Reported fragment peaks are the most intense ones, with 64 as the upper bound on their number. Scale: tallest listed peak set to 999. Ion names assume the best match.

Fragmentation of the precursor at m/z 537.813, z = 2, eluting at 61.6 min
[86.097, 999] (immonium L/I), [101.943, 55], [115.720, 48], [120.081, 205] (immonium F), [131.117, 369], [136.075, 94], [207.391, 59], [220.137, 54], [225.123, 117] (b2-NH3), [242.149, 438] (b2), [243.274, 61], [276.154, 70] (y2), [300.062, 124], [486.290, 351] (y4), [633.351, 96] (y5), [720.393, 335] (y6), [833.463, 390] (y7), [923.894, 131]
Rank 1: LQLSFPIEK
ID confidence: high
Modifications: none
Elemental formula: C51H83N11O14
Backbone bonds with an ion: 5 of 8
Neutral mass: 1073.611 Da

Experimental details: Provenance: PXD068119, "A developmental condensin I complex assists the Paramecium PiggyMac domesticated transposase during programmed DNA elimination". Species of origin: Paramecium tetraurelia. The study asks how the Paramecium PiggyMac (Pgm) domesticated transposase and its PgmL partners are targeted during programmed DNA elimination. Proximity labelling proteomes of Pgm and PgmL4a revealed condensin I subunits, and immunoprecipitations of a developmental condensin tested its physical links to the cleavage machinery. The peptides result from digestion with trypsin. The data come from timsTOF Pro 2.